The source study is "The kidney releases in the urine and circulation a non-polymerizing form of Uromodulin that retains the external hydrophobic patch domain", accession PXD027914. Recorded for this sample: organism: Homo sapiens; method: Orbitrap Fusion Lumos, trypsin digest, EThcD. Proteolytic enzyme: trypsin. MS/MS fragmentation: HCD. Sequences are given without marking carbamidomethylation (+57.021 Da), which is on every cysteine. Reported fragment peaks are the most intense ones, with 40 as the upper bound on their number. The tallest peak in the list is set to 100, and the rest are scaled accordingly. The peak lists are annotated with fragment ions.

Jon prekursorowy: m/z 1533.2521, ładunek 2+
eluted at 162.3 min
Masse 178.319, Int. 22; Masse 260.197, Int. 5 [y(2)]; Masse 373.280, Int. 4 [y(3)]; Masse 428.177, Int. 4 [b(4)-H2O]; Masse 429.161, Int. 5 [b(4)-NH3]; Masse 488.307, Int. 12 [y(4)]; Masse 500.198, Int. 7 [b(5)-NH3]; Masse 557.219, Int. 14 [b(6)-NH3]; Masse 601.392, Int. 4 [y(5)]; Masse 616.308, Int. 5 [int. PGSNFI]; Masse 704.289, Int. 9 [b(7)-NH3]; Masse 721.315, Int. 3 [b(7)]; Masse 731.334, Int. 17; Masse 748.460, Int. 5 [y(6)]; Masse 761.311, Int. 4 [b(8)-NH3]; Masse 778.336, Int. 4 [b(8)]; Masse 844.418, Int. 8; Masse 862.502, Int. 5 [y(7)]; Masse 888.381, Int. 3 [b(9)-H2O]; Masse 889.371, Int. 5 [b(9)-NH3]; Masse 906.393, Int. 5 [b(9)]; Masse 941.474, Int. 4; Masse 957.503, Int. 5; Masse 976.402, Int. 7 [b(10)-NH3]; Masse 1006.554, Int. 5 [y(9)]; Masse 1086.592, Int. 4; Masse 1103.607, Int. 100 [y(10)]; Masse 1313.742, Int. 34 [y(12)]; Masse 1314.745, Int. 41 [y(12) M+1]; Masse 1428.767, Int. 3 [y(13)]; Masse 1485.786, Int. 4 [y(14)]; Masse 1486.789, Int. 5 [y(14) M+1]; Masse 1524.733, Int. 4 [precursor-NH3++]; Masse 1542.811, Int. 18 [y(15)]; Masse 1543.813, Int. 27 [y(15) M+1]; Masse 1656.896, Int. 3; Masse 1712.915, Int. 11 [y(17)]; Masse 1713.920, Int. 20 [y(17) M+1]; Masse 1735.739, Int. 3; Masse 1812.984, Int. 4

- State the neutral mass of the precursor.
  Using (m/z − 1.00728) × 2, the mass is 3064.490 Da.

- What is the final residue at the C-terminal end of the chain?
  Lysine (K).

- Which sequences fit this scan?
  - QTTDAGFGQSTCVGIGGDPIPGSNFIDILK (very high, 99%)